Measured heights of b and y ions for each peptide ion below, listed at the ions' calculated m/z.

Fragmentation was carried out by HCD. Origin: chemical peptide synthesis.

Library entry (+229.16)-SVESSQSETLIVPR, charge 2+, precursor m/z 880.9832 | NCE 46
175.119	699	y1
272.172	729	y2
317.202	999	b1
371.240	140	y3
416.271	440	b2
484.324	90	y4
545.313	749	b3
597.408	110	y5
632.345	480	b4
698.456	140	y6
719.377	380	b5
827.499	50	y7
847.436	370	b6
914.531	30	y8
934.468	200	b7
1042.589	30	y9
1063.510	250	b8
1164.558	120	b9
1216.653	30	y11
1277.642	20	b10
1444.764	20	y13

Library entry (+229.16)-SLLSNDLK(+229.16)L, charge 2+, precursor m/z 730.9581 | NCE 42
317.202	999	b1
430.286	889	b2
489.360	509	y2
543.370	450	b3
602.444	569	y3
630.402	200	b4
665.411	100	b8++
717.471	110	y4
744.445	100	b5
831.514	90	y5
859.472	679	b6
918.546	230	y6
972.556	140	b7
1031.630	130	y7
1144.714	70	y8

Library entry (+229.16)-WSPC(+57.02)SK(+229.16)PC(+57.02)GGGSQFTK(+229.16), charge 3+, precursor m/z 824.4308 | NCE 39
376.276	999	y1
416.250	948	b1
477.323	410	y2
503.282	781	b2
602.831	359	b6++
624.392	307	y3
634.319	77	y10++
731.373	64	b8++
752.450	115	y4
759.884	38	b9++
760.365	102	b4
788.394	26	b10++
812.948	77	y11++
816.905	51	b11++
839.482	77	y5
847.397	128	b5
856.464	64	y12++
860.421	38	b12++
896.504	115	y6
924.450	90	b13++
936.479	38	y13++
953.525	90	y7
985.005	243	y14++
997.984	38	b14++
1010.547	192	y8
1028.521	179	y15++
1048.508	77	b15++
1170.578	77	y9
1204.655	51	b6
1267.630	538	y10

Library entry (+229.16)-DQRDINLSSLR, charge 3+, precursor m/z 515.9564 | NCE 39
175.119	549	y1
288.203	42	y2
315.182	84	b3++
345.197	999	b1
372.696	295	b4++
375.235	84	y3
429.238	28	b5++
462.267	225	y4
473.256	70	b2
486.259	183	b6++
537.307	28	y9++
542.801	84	b7++
575.351	127	y5
586.317	141	b8++
601.336	859	y10++
629.833	155	b9++
686.375	42	b10++
689.394	155	y6
802.478	70	y7
917.505	56	y8

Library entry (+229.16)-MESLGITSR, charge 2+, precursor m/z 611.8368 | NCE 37
175.119	435	y1
262.151	77	y2
361.211	205	b1
363.199	51	y3
476.283	26	y4
490.253	230	b2
533.304	128	y5
577.285	256	b3
646.388	77	y6
690.369	205	b4
733.420	333	y7
747.391	999	b5
860.475	333	b6
862.463	256	y8
961.523	128	b7

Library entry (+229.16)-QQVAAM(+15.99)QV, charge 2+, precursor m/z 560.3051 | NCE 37
118.086	30	y1
246.145	110	y2
358.229	110	b1
393.180	50	y3
486.287	450	b2
585.356	549	b3
656.393	819	b4
727.430	999	b5
874.465	150	b6
1002.524	20	b7

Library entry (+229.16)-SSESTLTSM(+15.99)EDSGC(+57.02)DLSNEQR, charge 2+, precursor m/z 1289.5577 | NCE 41
175.119	420	y1
303.178	669	y2
317.202	400	b1
404.234	340	b2
432.220	80	y3
533.277	659	b3
546.263	110	y4
620.309	619	b4
633.295	260	y5
721.357	809	b5
746.379	999	y6
834.441	420	b6
861.406	110	y7
935.488	320	b7
1022.520	90	b8
1078.458	100	y9
1165.490	649	y10

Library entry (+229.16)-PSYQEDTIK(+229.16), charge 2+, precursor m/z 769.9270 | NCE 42
327.223	30	b1
376.276	999	y1
414.255	500	b2
489.360	290	y2
577.318	300	b3
590.407	619	y3
705.377	240	b4
834.419	210	b5
949.446	599	b6
962.536	90	y6
1050.494	190	b7
1125.599	50	y7
1163.578	60	b8
1212.631	30	y8

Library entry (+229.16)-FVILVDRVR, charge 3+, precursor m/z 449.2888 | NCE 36
175.119	350	y1
215.648	789	y3++
274.187	110	y2
322.696	90	y5++
377.239	310	b1
379.238	90	y6++
430.288	160	y3
435.780	90	y7++
476.307	999	b2
485.314	250	y8++
536.839	370	b7++
545.315	80	y4
586.374	50	b8++
589.391	839	b3
644.384	110	y5
702.475	330	b4
757.468	90	y6
801.544	60	b5
916.570	130	b6